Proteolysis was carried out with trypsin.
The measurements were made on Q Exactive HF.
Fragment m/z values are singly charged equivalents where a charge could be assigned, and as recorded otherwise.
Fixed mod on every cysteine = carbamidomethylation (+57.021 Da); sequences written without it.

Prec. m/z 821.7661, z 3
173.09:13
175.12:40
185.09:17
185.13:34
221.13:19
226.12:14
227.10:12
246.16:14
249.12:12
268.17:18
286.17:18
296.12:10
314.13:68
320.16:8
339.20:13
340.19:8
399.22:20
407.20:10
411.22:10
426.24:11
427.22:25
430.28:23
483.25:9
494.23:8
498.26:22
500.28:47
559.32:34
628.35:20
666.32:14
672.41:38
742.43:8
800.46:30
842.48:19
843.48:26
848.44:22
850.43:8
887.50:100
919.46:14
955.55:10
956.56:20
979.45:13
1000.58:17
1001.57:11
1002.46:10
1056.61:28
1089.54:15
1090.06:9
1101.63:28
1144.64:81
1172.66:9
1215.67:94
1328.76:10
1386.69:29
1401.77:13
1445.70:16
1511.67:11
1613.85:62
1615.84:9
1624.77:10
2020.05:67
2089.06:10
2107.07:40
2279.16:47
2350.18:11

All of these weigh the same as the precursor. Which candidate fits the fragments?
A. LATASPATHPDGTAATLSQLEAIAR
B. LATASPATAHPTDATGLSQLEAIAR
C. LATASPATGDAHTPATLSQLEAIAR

LATASPATHPDGTAATLSQLEAIAR, labeled A.

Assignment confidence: confident
Peak assignments:
- y1, 175.12
- y2, 246.16
- y4, 430.28
- y5, 559.32
- y6, 672.41
- y7, 800.46
- y8, 887.50
- y9, 1000.58
- y10, 1101.63
- y11, 1172.66
- y14, 1401.77
- y16, 1613.85
- y20, 2020.05
- y21, 2107.07
- y23, 2279.16
- y24, 2350.18
- b2, 185.13
- b3, 286.17
- b9, 850.43
- y21-H2O, 2089.06
- b3-H2O, 268.17
- b4-H2O, 339.20
- b5-H2O, 426.24
- b16-H2O, 1445.70
- internal AT, 173.09
- internal SP, 185.09
- internal PATH, 407.20